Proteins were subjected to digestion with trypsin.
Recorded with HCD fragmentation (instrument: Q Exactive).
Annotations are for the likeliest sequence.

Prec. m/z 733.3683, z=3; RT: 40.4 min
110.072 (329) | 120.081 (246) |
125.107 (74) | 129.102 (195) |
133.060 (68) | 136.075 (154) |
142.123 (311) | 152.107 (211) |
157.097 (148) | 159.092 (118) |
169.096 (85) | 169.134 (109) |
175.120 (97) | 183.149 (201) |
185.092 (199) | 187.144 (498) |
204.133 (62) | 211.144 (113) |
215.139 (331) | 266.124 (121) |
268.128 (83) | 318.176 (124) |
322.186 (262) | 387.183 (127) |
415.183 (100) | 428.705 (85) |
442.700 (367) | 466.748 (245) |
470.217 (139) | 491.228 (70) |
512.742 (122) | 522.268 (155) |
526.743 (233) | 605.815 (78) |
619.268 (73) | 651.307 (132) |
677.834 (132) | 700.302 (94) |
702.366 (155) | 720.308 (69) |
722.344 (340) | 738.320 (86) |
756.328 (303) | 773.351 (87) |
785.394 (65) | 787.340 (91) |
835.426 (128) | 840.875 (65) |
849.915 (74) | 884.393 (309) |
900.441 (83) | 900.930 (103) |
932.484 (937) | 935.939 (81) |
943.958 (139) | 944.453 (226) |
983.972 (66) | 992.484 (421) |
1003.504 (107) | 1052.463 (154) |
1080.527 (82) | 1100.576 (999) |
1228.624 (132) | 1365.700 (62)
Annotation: 175.120 [y1] | 322.186 [y2] | 522.268 [y4] | 651.307 [y5] | 722.344 [y6] | 835.426 [y7] | 932.484 [y8] | 466.748 [y8++] | 1003.504 [y9] | 1100.576 [y10] | 1228.624 [y11] | 1365.700 [y12] | 785.394 [y14++] | 849.915 [y15++] | 900.441 [y16++] | 943.958 [y17++] | 992.484 [y18++] | 215.139 [b2] | 605.815 [y11-H2O++] | 983.972 [y18-NH3++] | 1080.527 [b10-H2O] | 187.144 [a2] | 157.097 [internal PS-CO] | 169.096 [internal PA] | 183.149 [internal PL-CO] | 185.092 [internal PS] | 211.144 [internal PL] | 266.124 [internal HQ] | 415.183 [internal PSTE] | 470.217 [internal GFHQ] | 619.268 [internal PSTEGF] | 110.072 [immonium H] | 120.081 [immonium F] | 944.453 [y17++ iso1]
Likeliest peptide: LTPSTEGFHQPAPLAEAEFR, 0.99
Intensity explained: 64%; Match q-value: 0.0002